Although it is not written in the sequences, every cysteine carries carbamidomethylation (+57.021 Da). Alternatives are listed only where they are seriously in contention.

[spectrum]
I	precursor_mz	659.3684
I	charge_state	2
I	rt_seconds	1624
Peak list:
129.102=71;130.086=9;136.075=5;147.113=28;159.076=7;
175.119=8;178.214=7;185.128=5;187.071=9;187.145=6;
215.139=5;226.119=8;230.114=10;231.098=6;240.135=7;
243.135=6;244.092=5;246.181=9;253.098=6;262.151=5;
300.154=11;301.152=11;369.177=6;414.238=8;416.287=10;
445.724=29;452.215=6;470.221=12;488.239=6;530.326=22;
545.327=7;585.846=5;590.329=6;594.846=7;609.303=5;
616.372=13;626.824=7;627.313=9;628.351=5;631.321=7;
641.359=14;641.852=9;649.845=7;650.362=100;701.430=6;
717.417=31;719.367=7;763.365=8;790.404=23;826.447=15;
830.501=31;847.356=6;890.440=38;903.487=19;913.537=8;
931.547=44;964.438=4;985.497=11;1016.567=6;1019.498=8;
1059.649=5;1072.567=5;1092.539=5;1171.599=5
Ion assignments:
147.113 → y1 +K
246.181 → y2 +V
416.287 → y4 +GL
545.327 → y5 +E
616.372 → y6 +A
717.417 → y7 +T
830.501 → y8 +L
931.547 → y9 +T
1059.649 → y10 +K
530.326 → y10++
594.846 → y11++ +E
488.239 → b4
1072.567 → b10
1171.599 → b11 +V
129.102 → y1-H2O
130.086 → y1-NH3
913.537 → y9-H2O
585.846 → y11-H2O++
369.177 → b3-H2O
470.221 → b4-H2O
231.098 → a2
650.362 → precursor-H2O++
159.076 → int(EG-CO)
187.071 → int(EG)
187.145 → int(TL-CO)
215.139 → int(TL)
300.154 → int(EGL)
Match: EEKTLTAEGLVK (prob. 99%)
Formula: C57H100N14O21 | Monoisotopic mass: 1316.7187 Da | Bond coverage: 10 of 11 | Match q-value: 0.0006

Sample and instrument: Sample details: run type: standard; material: synthetic tryptic peptide pool. Fragment spectra were generated by HCD and measured on Orbitrap Fusion ETD. Origin: chemical peptide synthesis.